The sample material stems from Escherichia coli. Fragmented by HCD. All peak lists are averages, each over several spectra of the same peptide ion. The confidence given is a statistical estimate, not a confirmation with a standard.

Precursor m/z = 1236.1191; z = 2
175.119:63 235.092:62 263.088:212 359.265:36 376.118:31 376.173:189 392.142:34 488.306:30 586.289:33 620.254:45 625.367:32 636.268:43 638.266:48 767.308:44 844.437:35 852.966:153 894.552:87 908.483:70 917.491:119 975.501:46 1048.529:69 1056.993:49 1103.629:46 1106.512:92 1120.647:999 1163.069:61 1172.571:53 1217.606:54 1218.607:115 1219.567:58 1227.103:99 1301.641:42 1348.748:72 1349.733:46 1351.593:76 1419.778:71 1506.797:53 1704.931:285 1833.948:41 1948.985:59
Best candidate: MMLFDEPTSALDPELRHEVLK, probability 99%
From protein: Glutamine transport ATP-binding protein GlnQ (glnQ, P10346)
Protein positions: 157-177
Species: Escherichia coli
Order not shown by the fragments: P7-T8, L11-D12, P13-E14, L15-R16
Explained peaks:
* 359.265 = y3
* 488.306 = y4
* 625.367 = y5
* 894.552 = y7
* 1120.647 = y9
* 1348.748 = y11
* 1419.778 = y12
* 1506.797 = y13
* 1704.931 = y15
* 852.966 = y15 2+
* 1833.948 = y16
* 917.491 = y16 2+
* 1948.985 = y17
* 1048.529 = y18 2+
* 263.088 = b2
* 376.173 = b3
* 638.266 = b5
* 767.308 = b6
* 1351.593 = b12
* 1056.993 = b18 2+
* 1106.512 = b19 2+
* 1163.069 = b20 2+
* 1103.629 = y9-NH3
* 844.437 = y15-NH3 2+
* 908.483 = y16-H2O 2+
* 620.254 = b5-H2O
* 235.092 = a2
* 1227.103 = prec-H2O 2+
* 392.142 = internal-FDE
* 1349.733 = y11 13C